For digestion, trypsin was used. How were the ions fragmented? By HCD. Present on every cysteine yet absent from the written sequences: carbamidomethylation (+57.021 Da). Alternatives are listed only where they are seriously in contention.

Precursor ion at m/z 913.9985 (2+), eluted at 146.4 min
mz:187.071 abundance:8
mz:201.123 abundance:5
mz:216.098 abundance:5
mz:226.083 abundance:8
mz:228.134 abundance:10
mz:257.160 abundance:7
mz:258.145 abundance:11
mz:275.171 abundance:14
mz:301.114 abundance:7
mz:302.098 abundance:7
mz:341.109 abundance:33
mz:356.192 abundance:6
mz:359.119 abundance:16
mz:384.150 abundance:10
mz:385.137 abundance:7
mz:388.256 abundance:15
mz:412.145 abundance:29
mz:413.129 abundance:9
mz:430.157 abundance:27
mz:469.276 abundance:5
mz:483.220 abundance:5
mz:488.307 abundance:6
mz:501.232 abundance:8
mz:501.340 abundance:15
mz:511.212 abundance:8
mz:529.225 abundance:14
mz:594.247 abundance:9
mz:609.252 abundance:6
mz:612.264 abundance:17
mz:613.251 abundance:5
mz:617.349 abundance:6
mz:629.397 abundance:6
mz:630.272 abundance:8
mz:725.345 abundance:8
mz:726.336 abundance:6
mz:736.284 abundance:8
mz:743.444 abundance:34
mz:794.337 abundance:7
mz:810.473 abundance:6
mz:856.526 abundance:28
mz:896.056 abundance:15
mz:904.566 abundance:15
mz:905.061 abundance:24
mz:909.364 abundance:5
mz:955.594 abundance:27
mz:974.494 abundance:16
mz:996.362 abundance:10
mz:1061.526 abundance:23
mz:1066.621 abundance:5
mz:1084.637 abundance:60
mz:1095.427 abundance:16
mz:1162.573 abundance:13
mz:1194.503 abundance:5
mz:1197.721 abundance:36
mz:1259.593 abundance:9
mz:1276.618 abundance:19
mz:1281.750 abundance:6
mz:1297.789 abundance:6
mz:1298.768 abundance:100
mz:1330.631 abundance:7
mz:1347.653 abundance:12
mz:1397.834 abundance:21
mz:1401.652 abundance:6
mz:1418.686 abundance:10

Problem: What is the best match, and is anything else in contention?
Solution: ENDAVTIQ(deam)VLNQLIQK - confident, 99%

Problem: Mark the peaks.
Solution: 275.171 (y2), 388.256 (y3), 501.340 (y4), 629.397 (y5), 743.444 (y6), 856.526 (y7), 955.594 (y8), 1084.637 (y9), 1197.721 (y10), 1298.768 (y11), 1397.834 (y12), 359.119 (b3), 430.157 (b4), 529.225 (b5), 630.272 (b6), 257.160 (y2-18), 258.145 (y2-17), 1281.750 (y11-17), 226.083 (b2-18), 341.109 (b3-18), 412.145 (b4-18), 413.129 (b4-17), 511.212 (b5-18), 612.264 (b6-18), 613.251 (b6-17), 725.345 (b7-18), 726.336 (b7-17), 216.098 (a2), 501.232 (a5), 187.071 (int. DA), 201.123 (int. VT), 228.134 (int. LN), 301.114 (int. NDA), 356.192 (int. LNQ), 469.276 (int. LNQL)

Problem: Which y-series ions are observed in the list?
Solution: y2, y3, y4, y5, y6, y7, y8, y9, y10, y11 and y12.